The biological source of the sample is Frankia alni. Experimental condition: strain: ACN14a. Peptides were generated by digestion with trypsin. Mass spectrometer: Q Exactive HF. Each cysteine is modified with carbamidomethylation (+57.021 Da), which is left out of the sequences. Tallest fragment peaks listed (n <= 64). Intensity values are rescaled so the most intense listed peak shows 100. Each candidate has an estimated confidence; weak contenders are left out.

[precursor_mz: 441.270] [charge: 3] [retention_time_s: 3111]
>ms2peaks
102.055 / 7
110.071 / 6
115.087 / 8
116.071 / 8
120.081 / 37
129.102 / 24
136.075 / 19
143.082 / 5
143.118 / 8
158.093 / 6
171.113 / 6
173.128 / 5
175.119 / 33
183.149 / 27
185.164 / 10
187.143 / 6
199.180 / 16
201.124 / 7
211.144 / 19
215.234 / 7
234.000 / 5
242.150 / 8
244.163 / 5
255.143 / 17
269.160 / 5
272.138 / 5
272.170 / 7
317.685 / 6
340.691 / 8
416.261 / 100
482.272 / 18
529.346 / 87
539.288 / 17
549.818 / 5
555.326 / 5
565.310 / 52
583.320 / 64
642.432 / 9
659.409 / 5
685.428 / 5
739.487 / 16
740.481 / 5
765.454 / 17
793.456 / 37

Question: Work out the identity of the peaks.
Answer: 175.119 y1+ +R, 416.261 y4+ +GAL, 529.346 y5+ +L, 642.432 y6+ +L, 739.487 y7+ +P, 272.138 b2+ +DR, 482.272 b4+ +PL, 583.320 b5+ +T, 340.691 b6++ +P, 793.456 b7+ +L, 158.093 y1-NH3+, 565.310 b5-H2O+, 555.326 a5+, 143.118 int. LG-CO, 171.113 int. LG, 183.149 int. PL-CO, 211.144 int. PL, 242.150 int. LGA

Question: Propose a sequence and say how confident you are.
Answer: DRPLTPLLGALR (confident, 99%)